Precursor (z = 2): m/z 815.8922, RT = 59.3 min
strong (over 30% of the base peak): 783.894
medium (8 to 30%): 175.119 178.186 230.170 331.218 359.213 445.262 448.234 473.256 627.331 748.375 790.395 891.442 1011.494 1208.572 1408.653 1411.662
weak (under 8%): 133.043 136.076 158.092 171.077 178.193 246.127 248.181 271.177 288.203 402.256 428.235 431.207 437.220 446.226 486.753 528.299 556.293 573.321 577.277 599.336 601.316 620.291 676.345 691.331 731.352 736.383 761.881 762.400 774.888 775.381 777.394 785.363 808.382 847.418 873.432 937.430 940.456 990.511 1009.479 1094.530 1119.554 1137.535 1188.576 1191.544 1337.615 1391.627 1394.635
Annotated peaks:
imm C(cam) 133.043
imm Y 136.076
y1-NH3 158.092
y1 175.119
whole tag 230.170
y2-NH3 271.177
y2 288.203
a1 331.218
b1 359.213
y3-NH3 431.207
a2 445.262
y3 448.234
b2 473.256
b3-CH4SO 556.293
y4 577.277
b3 620.291
b4-CH4SO 627.331
y5 676.345
b4 691.331
y6 777.394
p-CH4SO^2 783.894
b5-CH4SO 790.395
b6-CH4SO 891.442
b6-H2O 937.430
y7 940.456
b7-CH4SO 990.511
y8 1011.494
y9-CH4SO 1094.530
b8-CH4SO 1119.554
y10-CH4SO 1208.572
Peptide: [TMT6plex]-ENM[Oxidation]AYTVEC[Carbamidomethyl]LR
How sure: 0.99
Calculated monoisotopic mass: 1629.7694 Da
Precursor error: +0.3 ppm
Cleavages seen: 10 of 10
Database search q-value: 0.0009
Source protein: Cytochrome b-c1 complex subunit 2, mitochondrial (UQCRC2, P22695)
Protein's organism: Homo sapiens
Residues the ladder does not order: none

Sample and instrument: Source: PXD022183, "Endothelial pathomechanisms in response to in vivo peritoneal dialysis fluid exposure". The sample under study is from Homo sapiens. The peptides come from proteins digested with trypsin. The instrument was Q Exactive, and the fragmentation method was HCD.